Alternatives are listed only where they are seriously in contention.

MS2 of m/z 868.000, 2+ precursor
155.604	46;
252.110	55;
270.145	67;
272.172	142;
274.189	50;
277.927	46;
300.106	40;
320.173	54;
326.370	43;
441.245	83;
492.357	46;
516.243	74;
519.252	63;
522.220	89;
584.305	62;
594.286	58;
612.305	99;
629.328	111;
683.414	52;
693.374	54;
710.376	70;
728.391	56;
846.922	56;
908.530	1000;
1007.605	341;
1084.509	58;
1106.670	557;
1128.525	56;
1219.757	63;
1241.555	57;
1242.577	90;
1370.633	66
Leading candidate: STVNNIVVPQSPKVPR
Match confidence: 90%
Competing matches: nothing close
PTMs: none
Chemical formula: C76H131N23O23
Theoretical neutral mass: 1733.9788 Da
Intensity explained: 71%
Bonds covered: 6 of 15
Protein: Tissue factor pathway inhibitor (Tfpi, O54819)
Organism: Mus musculus
Measured neutral mass: 1733.985 Da
Fragment matches: y8 = 908.53 | y10 = 1106.67 | y9 = 1007.61 | y2 = 272.17 | b6 = 629.33 | b6-17 = 612.31 | internal VNNI = 441.25 | b5 = 516.24 | b7-18 = 710.38 | b3-18 = 270.15 | y11 = 1219.76 | b7 = 728.39 | y6 = 683.41

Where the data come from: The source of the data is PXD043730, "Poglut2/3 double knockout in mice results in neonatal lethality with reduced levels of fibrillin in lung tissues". Sample origin: Mus musculus. The study tests how loss of POGLUT2/3-mediated O-glucosylation affects fibrillins and other extracellular matrix proteins in mice. Primary fibroblasts from Poglut2/3 double knockout and wild-type mice were cultured, and conditioned medium and deposited extracellular matrix were analysed by glycoproteomics and label-free proteomics. Digestion protease: trypsin. Mass spectrometer: Q Exactive. Fragmentation method: HCD.